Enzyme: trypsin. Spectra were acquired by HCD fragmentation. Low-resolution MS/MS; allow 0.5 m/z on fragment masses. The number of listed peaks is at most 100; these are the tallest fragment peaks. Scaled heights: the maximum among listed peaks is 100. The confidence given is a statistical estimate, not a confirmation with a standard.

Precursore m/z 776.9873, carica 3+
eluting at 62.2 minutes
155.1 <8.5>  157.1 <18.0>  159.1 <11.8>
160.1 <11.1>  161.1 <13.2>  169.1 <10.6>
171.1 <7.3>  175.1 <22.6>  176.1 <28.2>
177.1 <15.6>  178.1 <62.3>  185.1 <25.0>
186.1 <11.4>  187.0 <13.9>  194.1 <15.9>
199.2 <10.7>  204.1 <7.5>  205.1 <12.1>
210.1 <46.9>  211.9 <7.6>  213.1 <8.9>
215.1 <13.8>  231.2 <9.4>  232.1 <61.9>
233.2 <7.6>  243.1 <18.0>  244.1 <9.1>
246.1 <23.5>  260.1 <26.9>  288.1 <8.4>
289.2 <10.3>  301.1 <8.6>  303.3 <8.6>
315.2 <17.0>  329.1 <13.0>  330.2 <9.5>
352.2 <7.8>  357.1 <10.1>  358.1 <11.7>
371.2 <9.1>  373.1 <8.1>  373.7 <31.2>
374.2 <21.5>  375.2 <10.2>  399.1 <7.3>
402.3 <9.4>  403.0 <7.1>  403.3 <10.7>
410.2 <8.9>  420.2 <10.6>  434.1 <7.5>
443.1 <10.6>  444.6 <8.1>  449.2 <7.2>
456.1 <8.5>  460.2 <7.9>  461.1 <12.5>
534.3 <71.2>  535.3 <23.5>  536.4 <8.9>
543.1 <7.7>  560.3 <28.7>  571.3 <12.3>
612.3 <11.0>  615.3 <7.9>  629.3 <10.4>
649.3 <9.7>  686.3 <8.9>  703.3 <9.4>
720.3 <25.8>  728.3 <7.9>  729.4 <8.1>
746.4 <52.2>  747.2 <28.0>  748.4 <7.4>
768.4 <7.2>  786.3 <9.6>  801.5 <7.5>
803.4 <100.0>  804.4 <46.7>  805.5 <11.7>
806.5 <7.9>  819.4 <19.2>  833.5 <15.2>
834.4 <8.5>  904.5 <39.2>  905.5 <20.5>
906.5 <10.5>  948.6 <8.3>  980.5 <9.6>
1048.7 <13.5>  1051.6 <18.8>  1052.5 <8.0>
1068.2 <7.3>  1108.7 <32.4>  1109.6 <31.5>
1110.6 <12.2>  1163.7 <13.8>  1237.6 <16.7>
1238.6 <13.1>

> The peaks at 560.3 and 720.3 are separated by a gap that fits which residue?
The difference is 160.0, which corresponds to cysteine (C) with carbamidomethylation, residue mass 160.0.

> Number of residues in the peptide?
The peptide is 20 residues long.

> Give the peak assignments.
[(175.1, "y1"), (303.3, "y2"), (374.2, "y3"), (534.3, "y4"), (649.3, "y5"), (746.4, "y6"), (373.7, "y6 2+"), (803.4, "y7"), (402.3, "y7 2+"), (904.5, "y8"), (1051.6, "y9"), (1108.7, "y10"), (1237.6, "y11"), (260.1, "b2"), (560.3, "b5"), (720.3, "b6"), (819.4, "b7"), (157.1, "y1-H2O"), (728.3, "y6-H2O"), (786.3, "y7-NH3"), (703.3, "b6-NH3"), (801.5, "b7-H2O"), (232.1, "a2"), (535.3, "y4 iso1"), (747.2, "y6 iso1"), (804.4, "y7 iso1"), (905.5, "y8 iso1"), (1052.5, "y9 iso1"), (1238.6, "y11 iso1")]

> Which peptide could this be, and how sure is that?
#1 C[+57.0215]VDGQC[+57.0215]VC[+57.0215]LEGFTGPDC[+57.0215]AQR 0.99

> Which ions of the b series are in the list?
b2, b5, b6 and b7.

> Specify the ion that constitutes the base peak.
Peak m/z 803.4 -> y7: the last 7 residues (GPDCAQR), charge 1+.

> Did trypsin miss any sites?
No site was missed.